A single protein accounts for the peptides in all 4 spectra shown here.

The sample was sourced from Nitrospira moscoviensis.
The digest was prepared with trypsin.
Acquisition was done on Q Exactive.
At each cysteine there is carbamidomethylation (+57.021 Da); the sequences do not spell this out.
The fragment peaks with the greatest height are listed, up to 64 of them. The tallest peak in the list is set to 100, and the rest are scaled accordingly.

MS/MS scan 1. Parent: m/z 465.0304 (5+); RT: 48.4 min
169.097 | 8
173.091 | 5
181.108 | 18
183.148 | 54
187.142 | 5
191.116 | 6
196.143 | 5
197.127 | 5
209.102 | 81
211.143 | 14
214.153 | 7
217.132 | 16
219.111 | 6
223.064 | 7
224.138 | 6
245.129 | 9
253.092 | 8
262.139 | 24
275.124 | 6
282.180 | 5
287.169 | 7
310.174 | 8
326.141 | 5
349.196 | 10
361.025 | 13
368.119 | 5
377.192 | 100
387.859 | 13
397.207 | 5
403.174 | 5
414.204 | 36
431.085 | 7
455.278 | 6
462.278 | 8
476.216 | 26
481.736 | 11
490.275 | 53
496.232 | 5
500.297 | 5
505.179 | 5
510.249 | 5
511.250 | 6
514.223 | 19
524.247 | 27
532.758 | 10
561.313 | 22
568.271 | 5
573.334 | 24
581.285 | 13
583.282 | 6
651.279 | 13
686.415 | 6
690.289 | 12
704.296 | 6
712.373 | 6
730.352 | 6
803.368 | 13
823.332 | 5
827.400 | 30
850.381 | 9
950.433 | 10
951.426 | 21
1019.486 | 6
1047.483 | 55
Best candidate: PFVRPDDYGIPITAQHHDDK [0.99]
Peak labels: y2 = 262.14 | y4 = 514.22 | y5 = 651.28 | y5^2 = 326.14 | y7 = 850.38 | y8 = 951.43 | y8^2 = 476.22 | y9^2 = 532.76 | y10^2 = 581.29 | y10^3 = 387.86 | b2 = 245.13 | b4 = 500.30 | b6 = 712.37 | b7 = 827.40 | b7^2 = 414.20 | b9 = 1047.48 | b9^2 = 524.25 | a2 = 217.13 | a9 = 1019.49 | HDD internal = 368.12 | HHDD internal = 505.18

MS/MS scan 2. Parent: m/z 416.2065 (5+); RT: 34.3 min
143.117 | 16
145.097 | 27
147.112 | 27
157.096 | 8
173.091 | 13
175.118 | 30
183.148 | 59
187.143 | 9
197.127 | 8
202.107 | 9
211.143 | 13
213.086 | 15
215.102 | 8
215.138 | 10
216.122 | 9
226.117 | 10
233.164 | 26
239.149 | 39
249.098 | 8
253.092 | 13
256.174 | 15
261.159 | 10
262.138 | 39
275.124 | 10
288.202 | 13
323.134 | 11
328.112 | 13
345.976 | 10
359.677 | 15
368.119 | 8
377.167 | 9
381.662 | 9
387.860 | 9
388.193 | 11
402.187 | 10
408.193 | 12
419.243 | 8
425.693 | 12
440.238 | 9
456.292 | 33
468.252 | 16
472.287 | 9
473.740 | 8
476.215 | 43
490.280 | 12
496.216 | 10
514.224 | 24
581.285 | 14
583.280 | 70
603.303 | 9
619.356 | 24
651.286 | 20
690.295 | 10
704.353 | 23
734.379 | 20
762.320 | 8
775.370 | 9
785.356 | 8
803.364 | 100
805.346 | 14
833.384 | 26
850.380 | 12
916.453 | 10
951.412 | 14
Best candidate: VRPDDYGIPITAQHHDDK [0.99]
Peak labels: y1 = 147.11 | y2 = 262.14 | y3 = 377.17 | y4 = 514.22 | y5 = 651.29 | y7 = 850.38 | y7^2 = 425.69 | y8 = 951.41 | y8^2 = 476.22 | y10^2 = 581.29 | y10^3 = 387.86 | b2 = 256.17 | b4 = 468.25 | b5 = 583.28 | b7 = 803.36 | b7^2 = 402.19 | b8 = 916.45 | y4-H2O = 496.22 | y6-NH3 = 762.32 | y6-NH3^2 = 381.66 | b2-NH3 = 239.15 | b4-NH3^2 = 226.12 | b7-H2O = 785.36 | a7 = 775.37 | TA-CO internal = 145.10 | TA internal = 173.09 | IP-CO internal = 183.15 | IT-CO internal = 187.14 | IT-H2O internal = 197.13 | IP internal = 211.14 | PD internal = 213.09 | IT internal = 215.14 | HD internal = 253.09 | HH internal = 275.12 | PDD internal = 328.11 | HDD internal = 368.12 | y10^3 M+1 = 388.19

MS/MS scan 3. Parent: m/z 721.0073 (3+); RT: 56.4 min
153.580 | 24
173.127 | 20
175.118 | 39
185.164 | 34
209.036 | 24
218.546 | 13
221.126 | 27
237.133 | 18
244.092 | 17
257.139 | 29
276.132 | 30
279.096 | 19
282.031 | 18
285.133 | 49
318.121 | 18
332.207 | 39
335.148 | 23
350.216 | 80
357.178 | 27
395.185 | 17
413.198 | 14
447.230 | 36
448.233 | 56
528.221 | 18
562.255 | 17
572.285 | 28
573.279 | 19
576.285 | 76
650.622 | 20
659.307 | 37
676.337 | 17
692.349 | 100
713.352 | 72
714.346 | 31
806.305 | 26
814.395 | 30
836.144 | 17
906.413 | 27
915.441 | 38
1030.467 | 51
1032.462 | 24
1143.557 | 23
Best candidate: LVHFQDYDLDTTHQICR [0.99]
Peak labels: y1 = 175.12 | y2 = 335.15 | y3 = 448.23 | y4 = 576.29 | y5 = 713.35 | y5^2 = 357.18 | y6 = 814.40 | y7 = 915.44 | y8 = 1030.47 | y9 = 1143.56 | y9^2 = 572.29 | y14^2 = 906.41 | b3 = 350.22 | y2-NH3 = 318.12 | b3-H2O = 332.21 | a2 = 185.16 | VH internal = 237.13 | QD internal = 244.09 | HF-CO internal = 257.14 | FQ internal = 276.13 | DY internal = 279.10 | HF internal = 285.13 | HFQD internal = 528.22

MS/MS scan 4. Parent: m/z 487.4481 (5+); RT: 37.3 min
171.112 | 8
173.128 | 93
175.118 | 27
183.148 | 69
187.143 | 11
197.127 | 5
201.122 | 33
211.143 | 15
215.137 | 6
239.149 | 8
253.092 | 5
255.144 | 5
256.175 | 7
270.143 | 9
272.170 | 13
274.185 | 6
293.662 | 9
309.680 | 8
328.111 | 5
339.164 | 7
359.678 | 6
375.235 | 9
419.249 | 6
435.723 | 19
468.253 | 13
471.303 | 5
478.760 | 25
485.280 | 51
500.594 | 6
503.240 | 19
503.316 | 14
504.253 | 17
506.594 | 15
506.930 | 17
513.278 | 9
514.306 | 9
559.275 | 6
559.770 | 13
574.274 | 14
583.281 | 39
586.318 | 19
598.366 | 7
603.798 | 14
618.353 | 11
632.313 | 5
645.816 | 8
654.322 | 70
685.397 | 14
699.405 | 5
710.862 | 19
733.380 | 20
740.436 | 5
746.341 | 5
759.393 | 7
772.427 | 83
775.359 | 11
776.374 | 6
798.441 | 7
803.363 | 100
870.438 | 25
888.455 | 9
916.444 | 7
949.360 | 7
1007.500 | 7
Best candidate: VRPDDYGIPITAQHHDDKTVR [0.99]
Peak labels: y1 = 175.12 | y2 = 274.19 | y3 = 375.24 | y5 = 618.35 | y5^2 = 309.68 | y6 = 733.38 | y7 = 870.44 | y7^2 = 435.72 | y8 = 1007.50 | y8^2 = 504.25 | y10^2 = 603.80 | y11^2 = 654.32 | y12^2 = 710.86 | y13^2 = 759.39 | y13^3 = 506.59 | b2 = 256.18 | b4 = 468.25 | b5 = 583.28 | b6 = 746.34 | b7 = 803.36 | b8 = 916.44 | y9-H2O^2 = 559.28 | y9-NH3^2 = 559.77 | b2-NH3 = 239.15 | a8 = 888.46 | GI internal = 171.11 | TV-CO internal = 173.13 | IP-CO internal = 183.15 | IT-CO internal = 187.14 | IT-H2O internal = 197.13 | TV internal = 201.12 | IP internal = 211.14 | IT internal = 215.14 | HD internal = 253.09 | PDD internal = 328.11 | y13^3 M+1 = 506.93

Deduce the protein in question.
Putative Nitrite oxidoreductase, alpha subunit (NITMOv2_4538, A0A0K2GJY5).

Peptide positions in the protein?
LVHFQDYDLDTTHQICR (487-503), PFVRPDDYGIPITAQHHDDK (862-881), VRPDDYGIPITAQHHDDK (864-881), VRPDDYGIPITAQHHDDKTVR (864-884).

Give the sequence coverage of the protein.
They cover 40 of 1145 residues (3%).